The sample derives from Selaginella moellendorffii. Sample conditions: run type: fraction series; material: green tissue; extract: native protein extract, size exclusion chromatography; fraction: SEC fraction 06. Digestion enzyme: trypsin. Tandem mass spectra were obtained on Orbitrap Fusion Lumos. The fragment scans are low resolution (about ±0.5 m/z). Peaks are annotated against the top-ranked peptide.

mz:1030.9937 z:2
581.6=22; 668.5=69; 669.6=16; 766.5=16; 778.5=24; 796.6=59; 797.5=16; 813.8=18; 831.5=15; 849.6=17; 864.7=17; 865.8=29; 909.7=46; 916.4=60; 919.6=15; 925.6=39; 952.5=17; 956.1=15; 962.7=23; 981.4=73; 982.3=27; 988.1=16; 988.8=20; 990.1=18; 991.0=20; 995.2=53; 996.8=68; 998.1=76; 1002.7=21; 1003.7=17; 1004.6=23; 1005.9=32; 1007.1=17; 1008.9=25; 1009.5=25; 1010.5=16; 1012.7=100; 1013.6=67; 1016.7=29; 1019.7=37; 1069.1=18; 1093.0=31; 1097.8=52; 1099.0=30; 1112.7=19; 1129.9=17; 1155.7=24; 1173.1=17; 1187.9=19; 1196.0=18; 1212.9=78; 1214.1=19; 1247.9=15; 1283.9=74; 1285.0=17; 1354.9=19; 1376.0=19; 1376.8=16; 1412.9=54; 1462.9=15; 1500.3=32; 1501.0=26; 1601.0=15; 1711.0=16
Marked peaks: y5 (581.6); y6 (668.5); y7 (796.6); y8 (909.7); y9 (996.8); y10 (1097.8); y11 (1212.9); y12 (1283.9); y13 (1412.9); y15 (1601.0); b7 (778.5); b8 (849.6); b12-H2O (1247.9); b14-H2O (1462.9); b16-H2O (1711.0); y6+i (669.6); y7+i (797.5); y10+i (1099.0); y11+i (1214.1); y12+i (1285.0)
Possible identities:
  VLTM(+15.99)TSEADTSLQSTFASR 0.99
Monoisotopic mass: 2059.9732 Da
Mass error: -0.2 ppm
Intensity explained: 37%
Bond coverage: 10 of 18
Taxon: Selaginella moellendorffii